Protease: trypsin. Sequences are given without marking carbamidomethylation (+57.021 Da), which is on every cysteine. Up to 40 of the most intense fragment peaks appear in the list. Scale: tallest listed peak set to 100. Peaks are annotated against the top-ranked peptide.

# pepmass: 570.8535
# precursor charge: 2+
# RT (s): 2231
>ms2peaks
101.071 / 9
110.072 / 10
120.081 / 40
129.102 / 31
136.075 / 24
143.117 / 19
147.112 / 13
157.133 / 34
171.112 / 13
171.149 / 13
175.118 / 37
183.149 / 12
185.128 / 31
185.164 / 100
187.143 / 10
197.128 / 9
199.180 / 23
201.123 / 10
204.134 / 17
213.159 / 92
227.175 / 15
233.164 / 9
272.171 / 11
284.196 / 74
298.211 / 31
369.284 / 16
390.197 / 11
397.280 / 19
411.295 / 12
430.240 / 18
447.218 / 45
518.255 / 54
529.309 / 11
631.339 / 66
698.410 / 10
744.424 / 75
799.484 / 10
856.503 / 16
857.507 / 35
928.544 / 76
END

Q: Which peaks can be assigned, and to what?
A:
* 147.112 = y1+ +K
* 204.134 = y2+ +G
* 390.197 = y4+ +GE
* 447.218 = y5+ +G
* 518.255 = y6+ +A
* 631.339 = y7+ +L
* 744.424 = y8+ +I
* 857.507 = y9+ +I
* 928.544 = y10+ +A
* 213.159 = b2+ +VL
* 284.196 = b3+ +A
* 397.280 = b4+ +I
* 129.102 = y1-H2O+
* 185.164 = a2+
* 369.284 = a4+
* 157.133 = int LA-CO
* 185.128 = int LA
* 199.180 = int II-CO
* 227.175 = int II
* 298.211 = int LAI
* 411.295 = int LAII

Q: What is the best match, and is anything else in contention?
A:
- VLAIILAGGEGK (confident, 99%)

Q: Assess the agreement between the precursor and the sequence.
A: By calculation the m/z is 570.8530, which means an error of +0.9 ppm.

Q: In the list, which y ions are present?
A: y1, y2, y4, y5, y6, y7, y8, y9 and y10.